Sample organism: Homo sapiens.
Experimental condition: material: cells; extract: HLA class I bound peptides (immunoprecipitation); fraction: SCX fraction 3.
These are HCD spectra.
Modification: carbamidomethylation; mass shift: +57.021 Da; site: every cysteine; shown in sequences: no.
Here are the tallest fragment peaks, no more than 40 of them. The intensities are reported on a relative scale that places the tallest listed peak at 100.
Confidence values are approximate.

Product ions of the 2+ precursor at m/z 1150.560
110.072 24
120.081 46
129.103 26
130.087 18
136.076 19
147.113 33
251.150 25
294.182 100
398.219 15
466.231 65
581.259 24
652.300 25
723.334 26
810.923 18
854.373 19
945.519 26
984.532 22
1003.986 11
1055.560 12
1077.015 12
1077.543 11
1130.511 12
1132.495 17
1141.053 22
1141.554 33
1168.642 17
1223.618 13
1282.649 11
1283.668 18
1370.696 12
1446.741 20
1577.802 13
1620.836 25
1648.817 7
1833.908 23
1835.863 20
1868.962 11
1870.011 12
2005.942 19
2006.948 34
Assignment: FPNRLNLEAIN[Deamidated]YMAADGDFK (99%)
Modifications: deamidation on N11; Molecular formula: C103H154N26O32S; Explained intensity: 68%; Source protein: Galectin-1 (LGALS1, P09382); Protein's organism: Homo sapiens; Measured neutral mass: 2299.105 Da; Order not fixed by the main ion series: P2-E8, G17-D18
Interpreted peaks: 147.113 y1, 294.182 y2, 466.231 y4, 581.259 y5, 652.300 y6, 723.334 y7, 854.373 y8, 1077.015 y19^2, 984.532 b8, 1055.560 b9, 1168.642 b10, 1283.668 b11, 1446.741 b12, 1577.802 b13, 1648.817 b14, 2006.948 b18, 1003.986 b18^2, 129.103 y1-H2O, 130.087 y1-NH3, 1620.836 a14, 1141.554 precursor-H2O^2, 120.081 Imm-F, 136.076 Imm-Y